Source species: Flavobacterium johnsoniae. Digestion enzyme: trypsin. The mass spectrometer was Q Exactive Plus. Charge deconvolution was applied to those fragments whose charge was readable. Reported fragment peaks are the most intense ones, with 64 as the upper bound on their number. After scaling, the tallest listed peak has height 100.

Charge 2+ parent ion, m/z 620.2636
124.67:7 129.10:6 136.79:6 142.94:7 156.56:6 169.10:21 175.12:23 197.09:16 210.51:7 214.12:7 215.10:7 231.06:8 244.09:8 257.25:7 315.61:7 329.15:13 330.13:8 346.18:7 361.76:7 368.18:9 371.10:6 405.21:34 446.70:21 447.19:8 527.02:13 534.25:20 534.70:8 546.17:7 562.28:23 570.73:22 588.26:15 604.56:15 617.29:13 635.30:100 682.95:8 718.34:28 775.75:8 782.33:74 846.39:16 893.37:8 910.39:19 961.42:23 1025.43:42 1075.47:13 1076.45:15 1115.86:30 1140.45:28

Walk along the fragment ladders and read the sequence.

From precursor m/z 620.2636 and charge 2+, the neutral mass comes to 1238.513 Da.

In the y series, reading runs from the C-terminus and begins at water plus a proton (19.018):
y1 175.12: +156.10 = R
y3 405.21: +230.09 = a gap that may be E + T, or M + V (this step gives no order)
y4 534.25: +129.04 = E
y5 635.30: +101.05 = T
y6 782.33: +147.03 = M(+15.99)
y7 910.39: +128.06 = Q
y8 1025.43: +115.04 = D
y9 1140.45: +115.02 = perhaps D
Step from the last y ion to MH+: 99.07 = V

b series (read from the N-terminus; start 1.007, a proton):
b2 215.10: +214.09 = a gap that may be D + V (this step gives no order)
b3 330.13: +115.03 = D

The steps fix V(115.02 Da)DQM(ox)TE(230.09 Da)R, where a mass stands for residues that they leave open.

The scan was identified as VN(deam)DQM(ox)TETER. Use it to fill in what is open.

N(deam) accounts for the 115.02 gap (calc. 115.027).
TE accounts for the 230.09 gap (calc. 230.090).
The whole peptide comes to 1238.508 Da, against 1238.513 measured.

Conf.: 0.98
Peaks accounted for:
mz,ion
175.12,y1
197.09,b2-18
215.10,b2
231.06,internal N(deam)D
244.09,internal DQ
330.13,b3
405.21,y3
446.70,y7-18^2
534.25,y4
570.73,y9^2
588.26,prec-64^2
617.29,y5-18
635.30,y5
718.34,y6-64
782.33,y6
893.37,y7-17
910.39,y7
961.42,y8-64
1025.43,y8
1076.45,y9-64
1140.45,y9